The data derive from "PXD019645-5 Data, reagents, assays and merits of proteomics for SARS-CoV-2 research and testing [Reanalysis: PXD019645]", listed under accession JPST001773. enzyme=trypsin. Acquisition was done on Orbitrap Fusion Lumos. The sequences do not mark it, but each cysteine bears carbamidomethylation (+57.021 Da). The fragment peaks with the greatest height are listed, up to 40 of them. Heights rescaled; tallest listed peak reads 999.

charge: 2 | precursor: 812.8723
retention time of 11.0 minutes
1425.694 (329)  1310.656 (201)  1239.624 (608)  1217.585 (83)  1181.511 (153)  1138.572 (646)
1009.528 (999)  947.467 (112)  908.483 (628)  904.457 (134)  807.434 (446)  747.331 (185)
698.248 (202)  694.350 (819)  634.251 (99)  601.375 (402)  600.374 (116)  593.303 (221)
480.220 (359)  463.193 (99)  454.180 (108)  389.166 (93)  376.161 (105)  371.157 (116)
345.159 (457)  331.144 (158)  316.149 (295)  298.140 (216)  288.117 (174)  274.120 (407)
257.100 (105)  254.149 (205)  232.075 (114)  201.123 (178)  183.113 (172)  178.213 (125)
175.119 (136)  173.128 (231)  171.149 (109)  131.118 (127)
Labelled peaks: 454.180 -> y3, 698.248 -> y5, 1181.511 -> y9, 274.120 -> b2, 345.159 -> b3, 634.251 -> y5-CH4SO, 747.331 -> y12-H2O^2
Candidate sequences:
* ICAVQEIIEDCM(ox)K | 90%
Modifications: oxidation on M12; Formula: C66H113N17O24S3; Monoisotopic mass: 1623.7307 Da; Mass error: -0.4 ppm; Intensity explained: 15%; Neutral mass: 1623.730 Da; Residues whose order the peaks leave open: I1-C2, Q5-I8, E9-D10, C11-K13